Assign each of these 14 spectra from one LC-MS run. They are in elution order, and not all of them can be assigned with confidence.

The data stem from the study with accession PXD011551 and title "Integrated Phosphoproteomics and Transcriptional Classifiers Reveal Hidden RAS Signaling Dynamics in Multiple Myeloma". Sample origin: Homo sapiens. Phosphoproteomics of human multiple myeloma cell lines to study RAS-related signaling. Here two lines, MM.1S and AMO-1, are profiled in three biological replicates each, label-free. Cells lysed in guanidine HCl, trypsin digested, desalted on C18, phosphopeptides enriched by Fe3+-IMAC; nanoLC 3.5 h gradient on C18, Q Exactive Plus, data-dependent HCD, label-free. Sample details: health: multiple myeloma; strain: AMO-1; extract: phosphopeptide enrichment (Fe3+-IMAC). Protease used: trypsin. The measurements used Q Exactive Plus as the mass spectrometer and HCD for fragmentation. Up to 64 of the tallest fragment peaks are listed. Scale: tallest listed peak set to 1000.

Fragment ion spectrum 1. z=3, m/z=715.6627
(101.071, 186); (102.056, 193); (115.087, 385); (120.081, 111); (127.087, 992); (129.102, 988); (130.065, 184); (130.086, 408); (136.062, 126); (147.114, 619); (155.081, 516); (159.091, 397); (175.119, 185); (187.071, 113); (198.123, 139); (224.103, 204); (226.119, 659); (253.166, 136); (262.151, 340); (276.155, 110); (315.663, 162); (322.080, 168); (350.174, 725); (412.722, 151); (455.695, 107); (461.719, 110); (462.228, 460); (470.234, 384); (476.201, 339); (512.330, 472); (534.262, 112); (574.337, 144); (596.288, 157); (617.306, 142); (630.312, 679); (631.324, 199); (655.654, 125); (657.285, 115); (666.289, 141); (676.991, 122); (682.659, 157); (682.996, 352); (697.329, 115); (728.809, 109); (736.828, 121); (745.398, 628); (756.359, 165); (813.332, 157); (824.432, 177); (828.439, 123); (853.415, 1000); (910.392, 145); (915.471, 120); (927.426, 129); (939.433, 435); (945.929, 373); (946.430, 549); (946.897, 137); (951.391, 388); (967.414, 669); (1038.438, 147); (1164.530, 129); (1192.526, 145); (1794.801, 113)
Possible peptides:
1. LRNKS[+79.9663]NEDQSM[+15.9949]GNWQIK with an M+1 precursor, 95%
Modifications: phosphorylation on S5 and oxidation on M11
Fragment assignments: 127.087 = b2-NH3++; 129.102 = y1-H2O; 745.398 = y6; 147.114 = y1; 512.330 = b4; 130.086 = y1-NH3; 159.091 = imm(W); 470.234 = b8-H3PO4++; 682.996 = precursor-H3PO4+++ M+1; 102.056 = imm(E); 101.071 = imm(Q); 824.432 = b7-H3PO4; 682.659 = precursor-H3PO4+++; 412.722 = b7-H3PO4++; 574.337 = y4; 253.166 = b2-NH3; 828.439 = y7-CH4SO; 736.828 = b13-H3PO4++; 915.471 = y8-CH4SO; 534.262 = b9-H3PO4++; 461.719 = b7++; 728.809 = b12++

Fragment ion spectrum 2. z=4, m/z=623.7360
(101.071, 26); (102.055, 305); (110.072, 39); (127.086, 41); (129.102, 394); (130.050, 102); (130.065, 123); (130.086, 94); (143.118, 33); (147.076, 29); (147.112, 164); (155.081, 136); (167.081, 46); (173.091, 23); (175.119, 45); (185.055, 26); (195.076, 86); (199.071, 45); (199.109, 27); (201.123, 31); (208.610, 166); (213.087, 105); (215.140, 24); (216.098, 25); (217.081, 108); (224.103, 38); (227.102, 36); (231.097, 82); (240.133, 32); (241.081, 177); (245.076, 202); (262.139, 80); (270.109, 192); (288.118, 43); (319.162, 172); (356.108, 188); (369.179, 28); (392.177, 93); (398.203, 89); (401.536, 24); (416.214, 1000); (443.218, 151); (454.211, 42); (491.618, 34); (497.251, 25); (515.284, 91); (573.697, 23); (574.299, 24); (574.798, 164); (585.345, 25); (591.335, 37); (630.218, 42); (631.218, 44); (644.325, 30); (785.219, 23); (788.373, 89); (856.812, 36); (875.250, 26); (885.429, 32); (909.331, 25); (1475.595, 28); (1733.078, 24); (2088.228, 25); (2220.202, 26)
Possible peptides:
1. EEEENWDQQDGSHFS[+79.9663]DQSDK with an M+2 precursor, 25%
2. EEEENWDQQDGSHFSDQS[+79.9663]DK with an M+2 precursor, 20%
3. EEEENWDQQDGS[+79.9663]HFSDQSDK with an M+2 precursor, 15%
4. another sequence or form, 40%
The fragments leave the site open.
Fragment assignments under the best match: 129.102 = y1-H2O; 102.055 = a1; 241.081 = b2-H2O; 147.112 = y1; 130.086 = y1-NH3; 231.097 = a2; 262.139 = y2; 631.218 = b5; 288.118 = y5-NH3++; 110.072 = imm(H); 101.071 = imm(Q)

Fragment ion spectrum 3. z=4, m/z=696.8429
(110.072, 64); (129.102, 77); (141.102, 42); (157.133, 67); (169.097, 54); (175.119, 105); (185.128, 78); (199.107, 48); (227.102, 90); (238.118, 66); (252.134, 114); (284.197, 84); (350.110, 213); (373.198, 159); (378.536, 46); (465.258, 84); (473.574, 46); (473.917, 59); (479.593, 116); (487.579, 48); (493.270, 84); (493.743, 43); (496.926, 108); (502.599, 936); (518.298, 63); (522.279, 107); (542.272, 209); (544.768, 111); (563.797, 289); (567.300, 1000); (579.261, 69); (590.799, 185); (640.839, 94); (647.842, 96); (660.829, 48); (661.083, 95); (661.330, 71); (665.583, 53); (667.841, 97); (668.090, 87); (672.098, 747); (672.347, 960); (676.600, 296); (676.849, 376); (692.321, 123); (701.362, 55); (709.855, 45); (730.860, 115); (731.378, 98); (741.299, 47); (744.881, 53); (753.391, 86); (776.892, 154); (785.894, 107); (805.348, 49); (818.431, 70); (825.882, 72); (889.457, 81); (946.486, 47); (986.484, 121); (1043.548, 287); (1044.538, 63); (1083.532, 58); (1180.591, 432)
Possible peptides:
1. YDEFKFGC[+57.0215]TSLRVPPDLLY[+79.9663]QVR with an M+1 precursor, 60%
2. another sequence or form, 40%
Fragment assignments: 672.347 = precursor-H3PO4++++ M+1; 672.098 = precursor-H3PO4++++; 1180.591 = y9; 542.272 = y8++; 590.799 = y9++; 986.484 = y7; 175.119 = y1; 818.431 = y13++; 1083.532 = y8; 493.743 = y7++

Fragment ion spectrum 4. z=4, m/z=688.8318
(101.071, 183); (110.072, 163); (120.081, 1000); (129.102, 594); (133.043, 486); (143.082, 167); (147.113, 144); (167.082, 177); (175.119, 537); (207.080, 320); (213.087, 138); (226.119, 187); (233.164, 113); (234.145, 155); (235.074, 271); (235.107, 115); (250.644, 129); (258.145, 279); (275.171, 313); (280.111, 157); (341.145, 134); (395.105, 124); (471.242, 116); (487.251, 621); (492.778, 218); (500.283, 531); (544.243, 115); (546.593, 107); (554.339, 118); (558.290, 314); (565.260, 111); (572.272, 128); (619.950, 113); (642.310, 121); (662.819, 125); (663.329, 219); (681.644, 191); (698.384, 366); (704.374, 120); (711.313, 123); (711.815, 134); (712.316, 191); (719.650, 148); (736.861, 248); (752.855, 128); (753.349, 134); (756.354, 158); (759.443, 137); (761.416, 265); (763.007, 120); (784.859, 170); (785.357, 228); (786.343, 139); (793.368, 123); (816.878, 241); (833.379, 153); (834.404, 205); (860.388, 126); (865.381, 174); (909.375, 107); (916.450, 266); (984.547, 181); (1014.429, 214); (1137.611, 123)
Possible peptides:
1. RGAWGNNM[+15.9949]NSGLNKS[+79.9663]PPLGGAQTISK with an M+1 precursor, 55%
2. RGAWGNNM[+15.9949]NS[+79.9663]GLNKSPPLGGAQTISK with an M+1 precursor, 30%
3. another sequence or form, 15%
The fragments leave the site open.
Fragment assignments under the best match: 129.102 = y1-H2O; 916.450 = y18-NH3++; 761.416 = y8; 101.071 = imm(Q); 756.354 = b7; 234.145 = y2; 147.113 = y1; 793.368 = b15-H3PO4++; 642.310 = b6; 471.242 = b4

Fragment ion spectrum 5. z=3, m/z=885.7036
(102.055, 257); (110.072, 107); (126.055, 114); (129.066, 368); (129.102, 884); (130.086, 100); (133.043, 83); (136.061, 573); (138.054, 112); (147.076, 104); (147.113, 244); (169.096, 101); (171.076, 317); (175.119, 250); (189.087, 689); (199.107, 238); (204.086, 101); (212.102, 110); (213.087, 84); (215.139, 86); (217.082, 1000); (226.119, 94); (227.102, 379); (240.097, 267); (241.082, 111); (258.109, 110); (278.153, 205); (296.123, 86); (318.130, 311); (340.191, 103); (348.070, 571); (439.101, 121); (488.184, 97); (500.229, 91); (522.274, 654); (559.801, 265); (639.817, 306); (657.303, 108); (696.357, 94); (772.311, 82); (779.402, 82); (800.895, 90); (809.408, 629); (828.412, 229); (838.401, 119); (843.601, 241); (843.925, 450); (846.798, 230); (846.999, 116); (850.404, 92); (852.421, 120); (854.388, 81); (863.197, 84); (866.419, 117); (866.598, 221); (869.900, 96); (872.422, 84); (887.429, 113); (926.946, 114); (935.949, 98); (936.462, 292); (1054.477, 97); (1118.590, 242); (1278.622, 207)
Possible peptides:
1. SETSS[+79.9663]NPSS[+79.9663]PEIC[+57.0215]PNKEKPFMK with an M+1 precursor, 45%
2. SETS[+79.9663]SNPSS[+79.9663]PEIC[+57.0215]PNKEKPFMK with an M+1 precursor, 45%
The fragments leave the site open.
Fragment assignments under the best match: 217.082 = b2; 129.102 = y1-H2O; 189.087 = a2; 522.274 = y4; 809.408 = y13++; 843.925 = y14-H3PO4++; 227.102 = int PE; 318.130 = b3; 639.817 = y10++; 559.801 = y9++; 102.055 = imm(E); 147.113 = y1; 1118.590 = y9; 199.107 = int PE-CO; 1278.622 = y10; 278.153 = y2; 887.429 = y15-H3PO4++; 212.102 = int NP; 130.086 = y1-NH3; 935.949 = y16-H3PO4++; 696.357 = y11++; 500.229 = int C[+57.0215]PNK; 800.895 = y13-NH3++; 133.043 = imm(C(cam)); 772.311 = b8-H3PO4; 779.402 = y6

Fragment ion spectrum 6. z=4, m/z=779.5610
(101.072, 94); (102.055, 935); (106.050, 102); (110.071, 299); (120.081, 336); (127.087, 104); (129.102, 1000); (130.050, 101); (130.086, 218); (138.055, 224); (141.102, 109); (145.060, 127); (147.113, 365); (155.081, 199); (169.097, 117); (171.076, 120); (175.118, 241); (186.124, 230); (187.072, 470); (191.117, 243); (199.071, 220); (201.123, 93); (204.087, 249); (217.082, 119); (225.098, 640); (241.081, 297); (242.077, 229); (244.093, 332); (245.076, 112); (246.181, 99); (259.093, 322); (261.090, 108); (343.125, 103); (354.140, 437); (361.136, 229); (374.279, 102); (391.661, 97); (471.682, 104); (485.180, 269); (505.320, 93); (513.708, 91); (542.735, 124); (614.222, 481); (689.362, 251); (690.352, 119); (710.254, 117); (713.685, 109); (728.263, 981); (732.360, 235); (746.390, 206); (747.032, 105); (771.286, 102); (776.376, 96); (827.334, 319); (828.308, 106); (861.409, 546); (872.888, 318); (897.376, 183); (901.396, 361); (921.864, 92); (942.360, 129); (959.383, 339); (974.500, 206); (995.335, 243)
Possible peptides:
1. SHEMENVDSGEGPANEDEDIGDDS[+79.9663]MKVK with an M+1 precursor, 99%
Modifications: phosphorylation on S24
Fragment assignments: 129.102 = y1-H2O; 728.263 = b6; 102.055 = imm(E); 225.098 = b2; 861.409 = y8-H3PO4; 614.222 = b5; 187.072 = int GE; 354.140 = b3; 147.113 = y1; 901.396 = y17-H3PO4++; 959.383 = y8; 244.093 = int EN; 827.334 = b7; 872.888 = y16-H3PO4++; 110.071 = imm(H); 485.180 = b4; 689.362 = y6-H3PO4; 130.086 = y1-NH3; 974.500 = y9-H3PO4; 155.081 = int GP; 942.360 = b8; 145.060 = int SG; 217.082 = int ED-CO; 169.097 = int PA; 710.254 = b6-H2O; 245.076 = int ED; 141.102 = int PA-CO; 261.090 = int EM; 471.682 = b8++; 127.087 = int GP-CO; 374.279 = y3; 246.181 = y2; 505.320 = y4; 921.864 = y16++

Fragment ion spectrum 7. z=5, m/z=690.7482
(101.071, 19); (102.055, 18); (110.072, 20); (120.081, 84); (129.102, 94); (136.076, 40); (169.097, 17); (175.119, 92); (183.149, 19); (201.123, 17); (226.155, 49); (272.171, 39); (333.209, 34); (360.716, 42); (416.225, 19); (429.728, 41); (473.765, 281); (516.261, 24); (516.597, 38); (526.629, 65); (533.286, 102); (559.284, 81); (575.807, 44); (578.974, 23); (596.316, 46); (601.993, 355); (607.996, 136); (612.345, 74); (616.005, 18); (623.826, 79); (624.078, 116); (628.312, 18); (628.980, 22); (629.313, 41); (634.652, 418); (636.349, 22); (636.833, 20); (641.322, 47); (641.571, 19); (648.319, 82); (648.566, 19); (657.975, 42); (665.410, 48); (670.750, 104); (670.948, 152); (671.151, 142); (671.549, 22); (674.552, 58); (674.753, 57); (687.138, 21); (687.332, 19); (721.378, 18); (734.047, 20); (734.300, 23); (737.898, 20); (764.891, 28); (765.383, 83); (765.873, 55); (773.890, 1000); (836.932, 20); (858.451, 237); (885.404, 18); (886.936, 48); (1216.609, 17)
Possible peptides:
1. SRSPITTNHRPSPDPEQRPLRS[+79.9663]PLDNMIR with an M+2 precursor, 85%
2. another sequence or form, 15%
Modifications: phosphorylation on S22
Fragment assignments: 773.890 = b14++; 634.652 = y15+++; 858.451 = y7; 670.948 = precursor-H3PO4^5 M+1; 671.151 = precursor-H3PO4^5 M+2; 670.750 = precursor-H3PO4^5; 533.286 = y4; 175.119 = y1; 765.383 = b14-NH3++; 648.319 = y5; 559.284 = y13+++; 886.936 = b16++; 575.807 = b10++; 429.728 = y7++; 516.597 = y12+++; 516.261 = b14+++; 110.072 = imm(H); 101.071 = imm(Q); 102.055 = imm(E)

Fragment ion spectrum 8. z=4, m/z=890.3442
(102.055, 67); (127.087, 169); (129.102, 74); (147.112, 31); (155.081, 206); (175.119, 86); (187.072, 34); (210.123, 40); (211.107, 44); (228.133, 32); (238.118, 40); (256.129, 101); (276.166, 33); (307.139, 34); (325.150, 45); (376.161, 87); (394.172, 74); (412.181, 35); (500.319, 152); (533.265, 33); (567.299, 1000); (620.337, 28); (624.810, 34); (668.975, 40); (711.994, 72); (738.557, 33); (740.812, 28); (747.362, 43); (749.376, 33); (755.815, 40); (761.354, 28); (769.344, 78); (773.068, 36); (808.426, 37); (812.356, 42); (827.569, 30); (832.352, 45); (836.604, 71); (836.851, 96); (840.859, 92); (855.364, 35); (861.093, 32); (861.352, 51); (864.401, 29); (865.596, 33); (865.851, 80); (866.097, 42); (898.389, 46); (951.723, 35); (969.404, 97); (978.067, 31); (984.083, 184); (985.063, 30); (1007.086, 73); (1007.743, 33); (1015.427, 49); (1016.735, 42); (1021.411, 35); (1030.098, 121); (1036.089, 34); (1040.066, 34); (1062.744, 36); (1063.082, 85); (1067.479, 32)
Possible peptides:
1. GPTSS[+79.9663]PC[+57.0215]EEEGDEGEEDRTS[+79.9663]DLRDEASSVTR with an M+1 precursor, 35%
2. GPTSS[+79.9663]PC[+57.0215]EEEGDEGEEDRT[+79.9663]SDLRDEASSVTR with an M+1 precursor, 25%
3. GPTS[+79.9663]SPC[+57.0215]EEEGDEGEEDRTS[+79.9663]DLRDEASSVTR with an M+1 precursor, 15%
4. GPTS[+79.9663]SPC[+57.0215]EEEGDEGEEDRT[+79.9663]SDLRDEASSVTR with an M+1 precursor, 10%
5. another sequence or form, 15%
The fragments leave the site open.
Fragment assignments under the best match: 567.299 = y10++; 155.081 = b2; 127.087 = a2; 256.129 = b3; 175.119 = y1; 865.851 = precursor-H3PO4++++ M+1; 102.055 = imm(E); 325.150 = b4-H2O; 1016.735 = y26+++; 866.097 = precursor-H3PO4++++ M+2; 238.118 = b3-H2O; 412.181 = b5-H3PO4; 624.810 = y11++; 187.072 = int EG; 276.166 = y2; 865.596 = precursor-H3PO4++++; 749.376 = y7; 228.133 = a3; 1067.479 = y19-H3PO4++; 864.401 = y8; 620.337 = y6

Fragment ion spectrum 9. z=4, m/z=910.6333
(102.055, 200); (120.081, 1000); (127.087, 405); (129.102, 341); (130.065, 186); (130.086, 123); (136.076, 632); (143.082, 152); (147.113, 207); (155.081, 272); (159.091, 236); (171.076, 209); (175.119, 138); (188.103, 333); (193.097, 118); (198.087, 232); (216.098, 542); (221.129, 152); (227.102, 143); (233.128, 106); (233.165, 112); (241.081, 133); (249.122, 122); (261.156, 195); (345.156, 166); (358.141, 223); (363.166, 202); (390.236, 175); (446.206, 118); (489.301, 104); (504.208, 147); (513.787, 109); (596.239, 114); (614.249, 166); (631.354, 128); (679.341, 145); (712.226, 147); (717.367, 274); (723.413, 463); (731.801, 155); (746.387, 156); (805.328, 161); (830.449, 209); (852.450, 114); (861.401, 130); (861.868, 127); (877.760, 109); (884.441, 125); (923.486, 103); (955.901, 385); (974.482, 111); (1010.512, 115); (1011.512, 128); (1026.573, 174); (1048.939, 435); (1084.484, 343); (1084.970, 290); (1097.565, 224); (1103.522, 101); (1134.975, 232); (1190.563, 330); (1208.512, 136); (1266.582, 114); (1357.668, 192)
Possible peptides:
1. QGSGS[+79.9663]SQPMEVQEGYGFGSGDDPYSSAEPHVSGVK with an M+2 precursor, 30%
2. QGS[+79.9663]GSSQPMEVQEGYGFGSGDDPYSSAEPHVSGVK with an M+2 precursor, 30%
3. QGSGSS[+79.9663]QPMEVQEGYGFGSGDDPYSSAEPHVSGVK with an M+2 precursor, 20%
4. QGSGSSQPMEVQEGY[+79.9663]GFGSGDDPYSSAEPHVSGVK with an M+2 precursor, 5%
5. another sequence or form, 15%
The fragments leave the site open.
Fragment assignments under the best match: 120.081 = imm(F); 136.076 = imm(Y); 723.413 = y7; 129.102 = y1-H2O; 1097.565 = y11; 358.141 = int PME; 147.113 = y1; 102.055 = imm(E); 1357.668 = y13; 390.236 = y4; 614.249 = b7-H3PO4; 712.226 = b7; 679.341 = y13++; 1011.512 = y10 M+1; 130.086 = y1-NH3; 1010.512 = y10; 852.450 = y8; 489.301 = y5; 923.486 = y9

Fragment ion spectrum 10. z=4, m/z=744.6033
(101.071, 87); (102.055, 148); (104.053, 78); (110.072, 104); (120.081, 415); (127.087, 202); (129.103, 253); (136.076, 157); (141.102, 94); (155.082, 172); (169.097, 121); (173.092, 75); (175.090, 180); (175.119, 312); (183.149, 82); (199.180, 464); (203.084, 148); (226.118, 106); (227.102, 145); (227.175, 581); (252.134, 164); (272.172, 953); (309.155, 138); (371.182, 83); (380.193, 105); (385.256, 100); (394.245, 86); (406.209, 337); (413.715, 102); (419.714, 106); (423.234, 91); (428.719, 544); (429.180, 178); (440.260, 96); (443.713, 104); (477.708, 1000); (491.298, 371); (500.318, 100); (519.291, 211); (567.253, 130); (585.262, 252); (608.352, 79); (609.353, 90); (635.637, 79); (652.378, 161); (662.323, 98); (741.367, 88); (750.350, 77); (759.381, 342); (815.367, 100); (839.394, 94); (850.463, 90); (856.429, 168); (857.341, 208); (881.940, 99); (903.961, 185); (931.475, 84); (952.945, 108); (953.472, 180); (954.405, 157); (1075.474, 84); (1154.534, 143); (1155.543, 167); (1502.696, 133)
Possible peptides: no reliable match

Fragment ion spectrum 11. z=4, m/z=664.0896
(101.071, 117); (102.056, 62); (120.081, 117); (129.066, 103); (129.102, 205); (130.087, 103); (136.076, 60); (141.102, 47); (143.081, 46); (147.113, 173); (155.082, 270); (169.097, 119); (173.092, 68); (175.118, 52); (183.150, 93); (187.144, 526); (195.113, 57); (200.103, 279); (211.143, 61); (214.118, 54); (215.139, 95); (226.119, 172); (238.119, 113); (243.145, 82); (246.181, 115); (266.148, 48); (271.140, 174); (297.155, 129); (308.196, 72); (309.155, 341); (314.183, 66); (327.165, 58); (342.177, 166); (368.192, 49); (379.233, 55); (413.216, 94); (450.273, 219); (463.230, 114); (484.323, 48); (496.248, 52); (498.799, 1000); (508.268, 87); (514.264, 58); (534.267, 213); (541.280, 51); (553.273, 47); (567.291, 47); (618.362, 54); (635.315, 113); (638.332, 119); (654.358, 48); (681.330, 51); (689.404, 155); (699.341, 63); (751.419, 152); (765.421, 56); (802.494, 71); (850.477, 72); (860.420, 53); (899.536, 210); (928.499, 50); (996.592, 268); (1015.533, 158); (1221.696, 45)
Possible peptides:
1. GAAAAATGQPGTAPAGT[+79.9663]PGAPPLAGMAIVK with an M+1 precursor, 80%
2. GAAAAATGQPGT[+79.9663]APAGTPGAPPLAGMAIVK with an M+1 precursor, 15%
The fragments leave the site open.
Fragment assignments under the best match: 498.799 = y10++; 200.103 = b3; 155.082 = int PG; 996.592 = y10; 450.273 = y9++; 899.536 = y9; 129.102 = y1-H2O; 271.140 = b4; 147.113 = y1; 226.119 = int QP; 342.177 = b5; 689.404 = y7; 297.155 = int APAG; 169.097 = int AP; 101.071 = a2; 246.181 = y2; 129.066 = b2; 130.087 = y1-NH3; 413.216 = b6; 183.150 = int PL-CO; 243.145 = a4; 308.196 = int PPL; 802.494 = y8; 173.092 = int AT; 314.183 = a5; 699.341 = b9; 211.143 = int PL; 514.264 = b7; 327.165 = int PGTA; 195.113 = int PP; 765.421 = y17-H3PO4++; 379.233 = int APPL; 618.362 = y6; 214.118 = int AAA; 496.248 = b7-H2O; 541.280 = int PLAGMA; 681.330 = b9-H2O; 928.499 = y21-H3PO4++; 266.148 = int APP; 141.102 = int AP-CO; 553.273 = b8-H2O; 567.291 = int PPLAGM; 143.081 = int AA; 1221.696 = y13

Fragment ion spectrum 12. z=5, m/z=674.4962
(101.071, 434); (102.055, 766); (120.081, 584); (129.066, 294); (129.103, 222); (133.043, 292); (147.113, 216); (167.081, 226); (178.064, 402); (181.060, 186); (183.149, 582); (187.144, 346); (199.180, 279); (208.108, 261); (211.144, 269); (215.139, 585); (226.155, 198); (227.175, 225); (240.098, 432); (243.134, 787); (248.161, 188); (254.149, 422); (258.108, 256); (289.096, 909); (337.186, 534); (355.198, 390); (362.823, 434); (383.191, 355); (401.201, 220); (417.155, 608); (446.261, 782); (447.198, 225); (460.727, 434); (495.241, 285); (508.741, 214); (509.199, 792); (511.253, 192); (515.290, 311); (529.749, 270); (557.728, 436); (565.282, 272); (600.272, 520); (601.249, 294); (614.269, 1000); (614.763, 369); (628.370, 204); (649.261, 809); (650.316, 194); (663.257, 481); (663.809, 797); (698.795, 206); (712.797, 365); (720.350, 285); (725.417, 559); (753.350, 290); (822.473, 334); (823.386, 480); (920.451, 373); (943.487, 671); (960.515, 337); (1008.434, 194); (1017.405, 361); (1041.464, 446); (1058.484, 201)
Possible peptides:
1. C[+57.0215]QQPRT[+79.9663]PS[+79.9663]PLVLEGTIEQSS[+79.9663]PPLS[+79.9663]PTTK, 90%
2. C[+57.0215]QQPRT[+79.9663]PS[+79.9663]PLVLEGTIEQS[+79.9663]SPPLS[+79.9663]PTTK, 5%
The fragments leave the site open.
Modifications: carbamidomethylation on C1, phosphorylation on T6, phosphorylation on S8, phosphorylation on S20 and phosphorylation on S24
Fragment assignments under the best match: 614.269 = b10-H3PO4++; 289.096 = b2; 663.809 = b11-H3PO4++; 509.199 = b8-H3PO4++; 243.134 = int LE; 446.261 = y4; 102.055 = imm(E); 417.155 = b3; 215.139 = int TI; 183.149 = int PL-CO; 725.417 = y7-H3PO4; 663.257 = b10++; 557.728 = b9-H3PO4++; 101.071 = imm(Q); 460.727 = y8++; 240.098 = int EQ-H2O; 920.451 = y8; 712.797 = b11++; 1017.405 = b8-H3PO4; 187.144 = int TI-CO; 822.473 = y8-H3PO4; 133.043 = a1; 753.350 = b6-H3PO4; 495.241 = y9-H3PO4++; 720.350 = b12-H3PO4++; 211.144 = int PL; 258.108 = int EQ; 129.103 = y1-H2O; 401.201 = int LEGT; 147.113 = y1; 628.370 = y6-H3PO4; 248.161 = y2

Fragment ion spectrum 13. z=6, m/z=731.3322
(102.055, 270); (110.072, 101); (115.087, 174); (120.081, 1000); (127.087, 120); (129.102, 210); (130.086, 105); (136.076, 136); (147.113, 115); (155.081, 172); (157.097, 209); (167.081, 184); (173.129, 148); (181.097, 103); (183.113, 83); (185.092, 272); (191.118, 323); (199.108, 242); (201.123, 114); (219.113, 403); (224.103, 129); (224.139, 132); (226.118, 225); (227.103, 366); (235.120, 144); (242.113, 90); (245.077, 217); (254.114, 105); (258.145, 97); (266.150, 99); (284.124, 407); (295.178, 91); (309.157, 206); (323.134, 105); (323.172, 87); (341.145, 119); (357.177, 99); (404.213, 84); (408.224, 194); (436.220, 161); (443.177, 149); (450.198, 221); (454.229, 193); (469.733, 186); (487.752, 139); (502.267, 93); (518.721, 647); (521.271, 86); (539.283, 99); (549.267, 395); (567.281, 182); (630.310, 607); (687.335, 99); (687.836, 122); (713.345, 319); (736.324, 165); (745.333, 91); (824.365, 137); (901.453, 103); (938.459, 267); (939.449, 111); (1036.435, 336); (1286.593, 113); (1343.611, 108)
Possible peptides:
1. FATSLPHFPGC[+57.0215]AGPTEDELSLPEGPSVPS[+79.9663]SSLPQT[+79.9663]PEQEK with an M+2 precursor, 30%
2. FATSLPHFPGC[+57.0215]AGPTEDELSLPEGPSVPSS[+79.9663]SLPQT[+79.9663]PEQEK with an M+2 precursor, 20%
3. FATSLPHFPGC[+57.0215]AGPTEDELSLPEGPSVPSSS[+79.9663]LPQT[+79.9663]PEQEK with an M+2 precursor, 15%
4. FATSLPHFPGC[+57.0215]AGPTEDELSLPEGPS[+79.9663]VPSSSLPQT[+79.9663]PEQEK with an M+2 precursor, 10%
5. another sequence or form, 25%
The fragments leave the site open.
Fragment assignments under the best match: 120.081 = imm(F); 518.721 = y8++; 630.310 = y5; 284.124 = int PEG; 219.113 = b2; 227.103 = int PE; 1036.435 = y8; 191.118 = a2; 713.345 = y6-H3PO4; 185.092 = int PS; 102.055 = imm(E); 938.459 = y8-H3PO4; 199.108 = int PT; 226.118 = int PQ; 245.077 = int ED; 129.102 = y1-H2O; 157.097 = int PS-CO; 469.733 = y8-H3PO4++; 167.081 = int PS-H2O; 567.281 = int PEGPSV; 155.081 = int PG; 443.177 = int PTED; 173.129 = int SL-CO; 235.120 = int PH; 224.103 = int GPS-H2O; 127.087 = int PG-CO; 147.113 = y1; 201.123 = int SL; 1286.593 = b12; 1343.611 = b13; 130.086 = y1-NH3; 181.097 = int PT-H2O; 901.453 = b8; 110.072 = imm(H); 357.177 = y6-H3PO4++; 258.145 = y2-H2O; 502.267 = b5-H2O; 745.333 = y13-H3PO4++; 242.113 = int GPS; 404.213 = y3; 183.113 = int SL-H2O

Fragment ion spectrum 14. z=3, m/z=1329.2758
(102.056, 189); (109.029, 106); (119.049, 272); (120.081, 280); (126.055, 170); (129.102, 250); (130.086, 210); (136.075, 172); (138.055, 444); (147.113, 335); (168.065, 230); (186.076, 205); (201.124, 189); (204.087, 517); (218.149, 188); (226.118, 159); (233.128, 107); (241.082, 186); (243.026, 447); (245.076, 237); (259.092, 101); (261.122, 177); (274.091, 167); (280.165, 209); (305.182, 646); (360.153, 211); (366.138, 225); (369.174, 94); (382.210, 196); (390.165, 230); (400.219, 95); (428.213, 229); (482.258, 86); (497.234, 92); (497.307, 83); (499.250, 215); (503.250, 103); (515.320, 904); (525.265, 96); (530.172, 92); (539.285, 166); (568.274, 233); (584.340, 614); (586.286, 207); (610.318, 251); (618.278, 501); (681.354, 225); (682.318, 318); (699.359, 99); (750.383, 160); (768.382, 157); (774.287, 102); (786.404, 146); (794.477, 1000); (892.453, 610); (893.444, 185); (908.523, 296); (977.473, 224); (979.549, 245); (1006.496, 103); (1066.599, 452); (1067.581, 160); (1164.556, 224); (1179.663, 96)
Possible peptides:
1. ADIGAASLSLFGDPYELDPFDSS[+79.9663]EELSANPLS[+79.9663]PLSAK with an M+2 precursor, 40%
2. ADIGAASLSLFGDPYELDPFDS[+79.9663]SEELSANPLS[+79.9663]PLSAK with an M+2 precursor, 35%
3. ADIGAASLSLFGDPY[+79.9663]ELDPFDSSEELSANPLS[+79.9663]PLSAK with an M+2 precursor, 10%
4. another sequence or form, 15%
The fragments leave the site open.
Fragment assignments under the best match: 794.477 = y8-H3PO4; 515.320 = y5; 305.182 = y3; 584.340 = y6-H3PO4; 892.453 = y8; 618.278 = int PYELD; 1066.599 = y11-H3PO4; 147.113 = y1; 682.318 = y6; 908.523 = y9-H3PO4; 120.081 = imm(F); 129.102 = y1-H2O; 979.549 = y10-H3PO4; 568.274 = b7-H2O; 390.165 = int PYE; 428.213 = b5; 681.354 = b8-H2O; 1164.556 = y11; 499.250 = b6; 360.153 = int DPF; 130.086 = y1-NH3; 586.286 = b7; 201.124 = y2-NH3; 102.056 = imm(E); 218.149 = y2; 241.082 = int EE-H2O; 261.122 = int PY; 136.075 = imm(Y); 786.404 = b9; 233.128 = int PY-CO; 503.250 = int PYEL; 1006.496 = y9; 259.092 = int EE; 699.359 = b8; 1179.663 = y12-H3PO4; 400.219 = a5; 497.307 = y5-H2O